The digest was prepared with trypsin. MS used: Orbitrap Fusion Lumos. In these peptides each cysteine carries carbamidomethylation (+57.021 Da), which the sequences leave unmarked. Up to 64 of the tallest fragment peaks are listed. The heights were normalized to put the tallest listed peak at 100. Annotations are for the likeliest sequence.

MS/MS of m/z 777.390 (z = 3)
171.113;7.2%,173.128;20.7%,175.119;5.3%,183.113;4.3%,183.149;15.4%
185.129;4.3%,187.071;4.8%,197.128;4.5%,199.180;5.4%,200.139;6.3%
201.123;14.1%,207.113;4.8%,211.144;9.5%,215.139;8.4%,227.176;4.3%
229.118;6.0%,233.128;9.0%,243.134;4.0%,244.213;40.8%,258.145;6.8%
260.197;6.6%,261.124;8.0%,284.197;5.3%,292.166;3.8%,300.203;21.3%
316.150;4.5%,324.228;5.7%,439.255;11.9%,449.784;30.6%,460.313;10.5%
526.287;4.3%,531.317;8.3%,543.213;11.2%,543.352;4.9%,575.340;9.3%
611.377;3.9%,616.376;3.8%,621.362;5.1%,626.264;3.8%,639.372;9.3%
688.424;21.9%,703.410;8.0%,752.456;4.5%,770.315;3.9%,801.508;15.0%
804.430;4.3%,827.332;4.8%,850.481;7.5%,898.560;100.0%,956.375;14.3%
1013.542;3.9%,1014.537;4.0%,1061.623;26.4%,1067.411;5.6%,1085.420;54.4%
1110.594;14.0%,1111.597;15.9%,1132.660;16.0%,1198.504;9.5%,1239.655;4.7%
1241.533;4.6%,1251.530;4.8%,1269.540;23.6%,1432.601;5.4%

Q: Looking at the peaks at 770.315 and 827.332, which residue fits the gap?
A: Between the peaks lies a gap of 57.017, matching glycine (G), for which the residue mass is 57.021.

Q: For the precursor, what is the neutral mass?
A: Neutral mass = 3 × (m/z − 1.00728) = 2329.148 Da.

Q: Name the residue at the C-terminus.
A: K, that is, lysine.

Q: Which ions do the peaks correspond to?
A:
mz,ion
260.197,y2 +LK
460.313,y4 +SL
575.340,y5 +D
688.424,y6 +L
801.508,y7 +L
898.560,y8 +P
449.784,y8++
1061.623,y9 +Y
531.317,y9++
1132.660,y10 +A
292.166,b2 +KY
626.264,b5 +SCS
770.315,b7 +GS
827.332,b8 +G
956.375,b9 +E
1085.420,b10 +E
543.213,b10++
1198.504,b11 +L
1269.540,b12 +A
1432.601,b13 +Y
1067.411,b10-H2O
1251.530,b12-H2O
173.128,int(SL-CO)
183.113,int(SL-H2O)
183.149,int(PL-CO)
185.129,int(LA)
187.071,int(GE)
199.180,int(LL-CO)
201.123,int(SL)
211.144,int(PL)
215.139,int(EL-CO)
227.176,int(LL)
229.118,int(LD)
233.128,int(YP-CO)
243.134,int(EL)
261.124,int(YP)
316.150,int(LDS)
324.228,int(PLL)
439.255,int(PLLD)
526.287,int(PLLDS)
639.372,int(PLLDSL)

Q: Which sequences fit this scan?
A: KYSCSGSGEELAYPLLDSLLK, very high

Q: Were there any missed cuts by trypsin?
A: missed=1; after K1.

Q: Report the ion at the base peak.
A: Peak m/z 898.560 -> y8: the last 8 residues (PLLDSLLK), charge 1+.